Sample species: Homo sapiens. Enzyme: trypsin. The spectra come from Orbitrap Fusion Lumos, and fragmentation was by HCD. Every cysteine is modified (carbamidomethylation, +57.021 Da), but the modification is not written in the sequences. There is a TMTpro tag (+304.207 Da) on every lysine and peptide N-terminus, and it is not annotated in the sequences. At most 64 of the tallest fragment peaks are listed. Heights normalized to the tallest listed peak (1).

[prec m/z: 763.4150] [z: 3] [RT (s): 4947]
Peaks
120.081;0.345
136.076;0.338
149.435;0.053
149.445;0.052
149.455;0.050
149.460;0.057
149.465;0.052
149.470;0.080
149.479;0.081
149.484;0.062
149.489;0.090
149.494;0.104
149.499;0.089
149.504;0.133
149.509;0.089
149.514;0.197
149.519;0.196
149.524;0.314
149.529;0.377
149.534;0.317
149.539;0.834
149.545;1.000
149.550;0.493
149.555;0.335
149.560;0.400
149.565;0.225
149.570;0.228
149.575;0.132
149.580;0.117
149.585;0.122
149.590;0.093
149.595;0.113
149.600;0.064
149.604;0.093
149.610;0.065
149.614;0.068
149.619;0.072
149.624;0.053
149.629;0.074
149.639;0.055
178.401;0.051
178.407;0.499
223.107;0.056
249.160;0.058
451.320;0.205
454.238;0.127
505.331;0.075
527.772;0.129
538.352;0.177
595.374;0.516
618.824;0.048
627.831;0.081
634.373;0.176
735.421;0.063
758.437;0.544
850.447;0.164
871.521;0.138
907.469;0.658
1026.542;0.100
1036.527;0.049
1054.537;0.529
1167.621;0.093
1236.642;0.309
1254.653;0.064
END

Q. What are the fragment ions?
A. 451.320: y1, 538.352: y2, 595.374: y3, 758.437: y4, 871.521: y5, 505.331: b2, 634.373: b3, 735.421: b4, 850.447: b5, 907.469: b6, 1054.537: b7, 1167.621: b8, 1254.653: b9, 1036.527: b7-H2O, 1236.642: b9-H2O, 1026.542: a7, 120.081: immonium F, 136.076: immonium Y

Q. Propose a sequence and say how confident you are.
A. TVETDGFISYIYGSK
Confidence: 99%

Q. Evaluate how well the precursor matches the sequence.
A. Computed m/z 763.4150, giving -0.1 ppm error.

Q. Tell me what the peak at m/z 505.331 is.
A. m/z 505.331 = b2; the first 2 residues (TV), charge 1+.

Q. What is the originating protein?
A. Ribonuclease P protein subunit p29 (POP4, O95707), residues 185 to 199.

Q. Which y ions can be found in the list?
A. y1, y2, y3, y4 and y5.